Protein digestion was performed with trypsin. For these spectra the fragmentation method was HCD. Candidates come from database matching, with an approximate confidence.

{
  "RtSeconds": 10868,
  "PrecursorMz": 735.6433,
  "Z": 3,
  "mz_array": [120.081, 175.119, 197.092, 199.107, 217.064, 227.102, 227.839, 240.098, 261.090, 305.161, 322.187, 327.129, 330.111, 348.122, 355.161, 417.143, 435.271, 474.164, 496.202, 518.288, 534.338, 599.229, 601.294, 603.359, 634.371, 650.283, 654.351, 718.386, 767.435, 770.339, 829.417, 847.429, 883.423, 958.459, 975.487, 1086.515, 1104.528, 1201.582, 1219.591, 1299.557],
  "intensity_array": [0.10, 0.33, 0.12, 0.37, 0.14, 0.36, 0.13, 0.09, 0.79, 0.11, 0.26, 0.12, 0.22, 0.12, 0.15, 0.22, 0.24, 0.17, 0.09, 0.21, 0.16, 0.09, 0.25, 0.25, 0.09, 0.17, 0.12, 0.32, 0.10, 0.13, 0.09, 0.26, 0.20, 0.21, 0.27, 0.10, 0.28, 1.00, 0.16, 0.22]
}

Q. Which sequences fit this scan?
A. [Acetyl]-AM[Oxidation]SSGGSGGGVPEQEDS[Phospho]VLFR
How sure: 0.99
Runners-up: none found

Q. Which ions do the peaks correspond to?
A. 120.081 -> F immonium, 175.119 -> y1+, 197.092 -> b2-CH4SO+, 199.107 -> int PE-CO, 227.102 -> int PE, 261.090 -> b2+, 305.161 -> y2-NH3+, 322.187 -> y2+, 330.111 -> b3-H2O+, 348.122 -> b3+, 355.161 -> int PEQ, 417.143 -> b4-H2O+, 435.271 -> y3+, 474.164 -> b5-H2O+, 534.338 -> y4+, 599.229 -> int PEQED, 601.294 -> y10-H3PO4++, 603.359 -> y5-H3PO4+, 650.283 -> y10++, 718.386 -> y6-H3PO4+, 847.429 -> y7-H3PO4+, 975.487 -> y8-H3PO4+, 1104.528 -> y9-H3PO4+, 1201.582 -> y10-H3PO4+, 1299.557 -> y10+